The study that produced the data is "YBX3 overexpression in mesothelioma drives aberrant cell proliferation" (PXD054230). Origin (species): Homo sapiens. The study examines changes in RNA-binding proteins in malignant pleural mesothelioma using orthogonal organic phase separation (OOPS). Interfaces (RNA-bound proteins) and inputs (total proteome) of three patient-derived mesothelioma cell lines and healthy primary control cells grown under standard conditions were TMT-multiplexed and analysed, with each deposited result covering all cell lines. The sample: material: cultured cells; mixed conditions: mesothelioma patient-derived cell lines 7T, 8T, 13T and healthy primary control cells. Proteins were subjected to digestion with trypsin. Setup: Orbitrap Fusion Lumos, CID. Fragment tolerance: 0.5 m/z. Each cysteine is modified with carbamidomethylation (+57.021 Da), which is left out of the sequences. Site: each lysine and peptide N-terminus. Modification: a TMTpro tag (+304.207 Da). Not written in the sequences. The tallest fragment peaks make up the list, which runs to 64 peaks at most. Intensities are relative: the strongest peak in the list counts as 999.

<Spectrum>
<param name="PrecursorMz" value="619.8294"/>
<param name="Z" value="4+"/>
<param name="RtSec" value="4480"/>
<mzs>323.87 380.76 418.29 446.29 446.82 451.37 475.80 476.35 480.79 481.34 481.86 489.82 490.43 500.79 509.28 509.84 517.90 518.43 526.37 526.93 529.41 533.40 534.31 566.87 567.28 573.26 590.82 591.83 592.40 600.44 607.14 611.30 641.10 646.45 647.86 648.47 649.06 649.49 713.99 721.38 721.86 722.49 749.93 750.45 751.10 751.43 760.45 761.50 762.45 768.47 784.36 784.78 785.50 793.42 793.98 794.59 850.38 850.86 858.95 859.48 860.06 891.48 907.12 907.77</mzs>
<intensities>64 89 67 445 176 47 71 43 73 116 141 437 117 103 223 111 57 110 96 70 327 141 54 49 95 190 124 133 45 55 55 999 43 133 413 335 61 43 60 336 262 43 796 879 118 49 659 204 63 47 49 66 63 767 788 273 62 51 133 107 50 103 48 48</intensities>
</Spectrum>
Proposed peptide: IDINMSGFNETDDLKR - almost certain, 99%
Modifications: only the fixed ones
Theoretical neutral mass: 2475.2925 Da
Error: -1.6 ppm
Share of listed intensity explained: 47%
Bond coverage: 10 of 15
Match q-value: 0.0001
Order not fixed by the main ion series: T11-R16
Marked peaks: y_6++ at 526.37, y_7++ at 590.82, y_8++ at 647.86, y_9++ at 721.38, y_10++ at 749.93, y_11++ at 793.42, y_11+++ at 529.41, y_12++ at 858.95, y_12+++ at 573.26, y_13+++ at 611.30, b_1+ at 418.29, b_2+ at 533.40, b_3+ at 646.45, b_4+ at 760.45, b_5+ at 891.48, b_8++ at 591.83, b_2+ 13C at 534.31, b_4+ 13C at 761.50